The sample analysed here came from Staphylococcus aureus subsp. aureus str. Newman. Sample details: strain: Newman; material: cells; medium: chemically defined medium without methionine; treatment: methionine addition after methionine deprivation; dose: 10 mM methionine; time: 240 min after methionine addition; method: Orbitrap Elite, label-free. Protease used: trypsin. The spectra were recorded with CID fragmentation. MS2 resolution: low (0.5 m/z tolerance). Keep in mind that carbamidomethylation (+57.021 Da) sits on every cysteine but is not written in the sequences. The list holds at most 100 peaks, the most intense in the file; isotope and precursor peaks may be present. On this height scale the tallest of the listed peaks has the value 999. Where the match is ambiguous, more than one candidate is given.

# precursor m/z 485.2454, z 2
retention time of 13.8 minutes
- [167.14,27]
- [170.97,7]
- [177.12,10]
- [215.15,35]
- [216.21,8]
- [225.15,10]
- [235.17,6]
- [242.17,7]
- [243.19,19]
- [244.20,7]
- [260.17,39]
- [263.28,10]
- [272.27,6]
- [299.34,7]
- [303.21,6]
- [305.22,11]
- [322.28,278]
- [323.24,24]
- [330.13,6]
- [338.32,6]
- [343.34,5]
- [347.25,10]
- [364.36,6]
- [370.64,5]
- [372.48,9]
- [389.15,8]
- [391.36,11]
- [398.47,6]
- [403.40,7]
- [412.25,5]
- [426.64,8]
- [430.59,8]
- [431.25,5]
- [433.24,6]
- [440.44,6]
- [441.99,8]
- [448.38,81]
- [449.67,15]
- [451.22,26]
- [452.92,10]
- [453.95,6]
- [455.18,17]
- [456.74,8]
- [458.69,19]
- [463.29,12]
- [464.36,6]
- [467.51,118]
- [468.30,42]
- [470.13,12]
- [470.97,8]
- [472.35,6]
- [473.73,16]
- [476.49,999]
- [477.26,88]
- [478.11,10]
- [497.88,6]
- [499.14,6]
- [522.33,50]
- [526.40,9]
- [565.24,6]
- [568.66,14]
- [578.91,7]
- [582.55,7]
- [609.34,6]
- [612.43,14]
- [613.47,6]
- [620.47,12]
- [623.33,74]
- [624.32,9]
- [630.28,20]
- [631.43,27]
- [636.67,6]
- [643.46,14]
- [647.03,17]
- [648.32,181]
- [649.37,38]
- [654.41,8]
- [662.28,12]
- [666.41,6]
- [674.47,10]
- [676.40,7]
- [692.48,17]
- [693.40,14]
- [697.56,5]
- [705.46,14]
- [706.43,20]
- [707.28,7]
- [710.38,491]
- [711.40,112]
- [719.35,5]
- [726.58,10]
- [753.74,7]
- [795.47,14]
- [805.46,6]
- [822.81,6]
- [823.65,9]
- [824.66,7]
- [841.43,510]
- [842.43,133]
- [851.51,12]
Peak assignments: 260.17 = b2, 322.28 = y2, 448.38 = b4, 451.22 = y3, 476.49 = precursor-H2O^2, 522.33 = y4, 623.33 = y5, 624.32 = y5+i, 631.43 = b6-NH3, 648.32 = b6, 649.37 = b6+i, 710.38 = y6, 711.40 = y6+i, 841.43 = y7, 842.43 = y7+i
Suggested sequence: KMSTAEFR (secure)
Chemical formula: C41H68N12O13S
Mass error: +1.3 ppm
Explained intensity: 74%
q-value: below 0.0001
Measured neutral mass: 968.476 Da
Stretches of unproven order: F7-R8